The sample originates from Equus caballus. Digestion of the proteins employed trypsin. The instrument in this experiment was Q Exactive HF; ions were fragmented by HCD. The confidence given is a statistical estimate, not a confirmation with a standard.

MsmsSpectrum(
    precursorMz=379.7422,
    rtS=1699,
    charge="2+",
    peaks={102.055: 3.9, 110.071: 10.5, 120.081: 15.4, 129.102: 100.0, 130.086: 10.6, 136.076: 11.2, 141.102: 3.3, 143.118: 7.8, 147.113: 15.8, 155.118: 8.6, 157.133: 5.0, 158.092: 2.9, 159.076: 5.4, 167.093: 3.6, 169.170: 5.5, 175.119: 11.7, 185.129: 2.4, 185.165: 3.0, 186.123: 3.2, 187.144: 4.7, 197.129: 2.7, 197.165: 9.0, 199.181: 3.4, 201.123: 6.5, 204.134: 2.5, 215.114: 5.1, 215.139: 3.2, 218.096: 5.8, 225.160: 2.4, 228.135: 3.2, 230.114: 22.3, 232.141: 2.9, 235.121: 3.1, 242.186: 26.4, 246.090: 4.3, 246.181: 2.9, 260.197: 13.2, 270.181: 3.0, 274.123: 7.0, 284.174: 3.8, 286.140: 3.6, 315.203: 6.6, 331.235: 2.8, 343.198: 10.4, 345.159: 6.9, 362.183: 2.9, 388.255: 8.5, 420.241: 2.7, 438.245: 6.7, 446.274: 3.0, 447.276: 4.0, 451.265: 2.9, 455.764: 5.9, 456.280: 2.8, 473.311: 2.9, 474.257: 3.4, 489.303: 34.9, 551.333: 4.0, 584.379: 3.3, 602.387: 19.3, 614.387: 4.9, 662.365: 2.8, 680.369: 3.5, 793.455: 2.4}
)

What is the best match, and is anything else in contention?
(cam)-VLTGALK
Probability correct: 90%

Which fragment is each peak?
129.102 a1, 489.303 y5, 242.186 a2, 230.114 internal TGA, 602.387 y6, 147.113 y1, 260.197 y2, 130.086 y1-NH3, 343.198 internal LTGA, 388.255 y4, 159.076 internal TG, 157.133 internal AL-CO, 187.144 internal LT-CO, 584.379 y6-H2O, 215.139 internal LT, 270.181 b2, 331.235 y3, 197.129 internal LT-H2O, 185.129 internal AL

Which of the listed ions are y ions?
y1, y2, y3, y4, y5 and y6.

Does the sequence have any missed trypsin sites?
Zero.